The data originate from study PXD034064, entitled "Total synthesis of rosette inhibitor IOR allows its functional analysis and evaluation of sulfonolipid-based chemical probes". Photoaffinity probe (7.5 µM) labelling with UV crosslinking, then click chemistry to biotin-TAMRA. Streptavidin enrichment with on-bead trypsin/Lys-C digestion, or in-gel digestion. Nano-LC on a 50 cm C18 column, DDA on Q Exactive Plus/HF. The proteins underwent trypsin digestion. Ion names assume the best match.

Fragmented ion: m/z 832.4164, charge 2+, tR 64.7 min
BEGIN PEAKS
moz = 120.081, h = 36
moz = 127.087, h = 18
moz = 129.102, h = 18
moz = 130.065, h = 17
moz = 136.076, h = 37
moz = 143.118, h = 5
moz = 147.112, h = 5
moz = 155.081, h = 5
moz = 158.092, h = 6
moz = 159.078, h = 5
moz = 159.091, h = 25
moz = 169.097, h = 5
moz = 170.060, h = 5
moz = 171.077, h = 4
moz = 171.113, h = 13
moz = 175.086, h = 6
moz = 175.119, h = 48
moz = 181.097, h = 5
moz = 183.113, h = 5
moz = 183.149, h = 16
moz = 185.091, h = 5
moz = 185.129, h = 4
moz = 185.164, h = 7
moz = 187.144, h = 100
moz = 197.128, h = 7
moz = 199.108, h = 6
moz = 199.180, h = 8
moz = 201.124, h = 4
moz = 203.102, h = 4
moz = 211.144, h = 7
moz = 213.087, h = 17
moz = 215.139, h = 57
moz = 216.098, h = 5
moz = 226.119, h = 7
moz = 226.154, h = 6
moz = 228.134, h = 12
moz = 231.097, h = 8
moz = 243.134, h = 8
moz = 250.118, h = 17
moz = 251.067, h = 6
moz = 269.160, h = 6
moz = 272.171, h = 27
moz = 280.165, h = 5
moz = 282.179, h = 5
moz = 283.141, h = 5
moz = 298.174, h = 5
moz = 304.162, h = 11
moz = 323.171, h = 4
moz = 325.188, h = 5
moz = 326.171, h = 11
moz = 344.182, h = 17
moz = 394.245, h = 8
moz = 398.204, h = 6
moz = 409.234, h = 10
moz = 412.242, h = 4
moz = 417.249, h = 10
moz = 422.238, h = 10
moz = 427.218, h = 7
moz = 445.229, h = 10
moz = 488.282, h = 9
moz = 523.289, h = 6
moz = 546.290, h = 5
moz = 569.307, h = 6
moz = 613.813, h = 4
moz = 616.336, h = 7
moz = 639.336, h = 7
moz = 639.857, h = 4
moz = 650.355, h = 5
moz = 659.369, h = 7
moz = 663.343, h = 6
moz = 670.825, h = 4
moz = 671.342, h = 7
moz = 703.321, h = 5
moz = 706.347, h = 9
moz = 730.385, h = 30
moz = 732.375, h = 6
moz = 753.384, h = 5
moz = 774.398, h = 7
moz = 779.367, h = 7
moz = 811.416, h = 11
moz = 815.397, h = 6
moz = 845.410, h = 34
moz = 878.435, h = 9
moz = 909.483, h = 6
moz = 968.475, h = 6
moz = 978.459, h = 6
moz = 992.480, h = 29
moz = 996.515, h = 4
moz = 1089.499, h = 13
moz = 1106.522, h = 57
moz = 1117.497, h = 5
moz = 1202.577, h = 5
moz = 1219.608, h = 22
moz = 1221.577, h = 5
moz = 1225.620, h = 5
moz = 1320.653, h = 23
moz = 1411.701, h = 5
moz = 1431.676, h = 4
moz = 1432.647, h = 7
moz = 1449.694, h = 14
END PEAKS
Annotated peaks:
| m/z | ion |
|---|---|
| 120.081 | Imm-F |
| 158.092 | y_1-17 |
| 175.119 | y_1 |
| 185.129 | internal AL |
| 187.144 | a_2 |
| 197.128 | b_2-18 |
| 203.102 | internal ET-28 |
| 213.087 | internal ET-18 |
| 215.139 | b_2 |
| 228.134 | internal LN |
| 231.097 | internal ET |
| 243.134 | internal LE |
| 304.162 | y_2 |
| 326.171 | b_3-18 |
| 344.182 | b_3 |
| 417.249 | y_3 |
| 427.218 | b_4-18 |
| 445.229 | b_4 |
| 488.282 | y_4 |
| 616.336 | y_5 |
| 730.385 | y_6 |
| 845.410 | y_7 |
| 992.480 | y_8 |
| 1089.499 | y_9-17 |
| 1106.522 | y_9 |
| 1202.577 | y_10-17 |
| 1219.608 | y_10 |
| 1320.653 | y_11 |
| 1431.676 | y_12-18 |
| 1449.694 | y_12 |
Likeliest peptide: TLETLNFDNQALER
Certainty: very high
Other candidates: none in contention
PTMs: none
Theoretical neutral mass: 1662.8213 Da
Precursor error: -1.8 ppm
Intensity explained: 53%
From protein: Selenoprotein O (PTSG_10208, F2UQM1)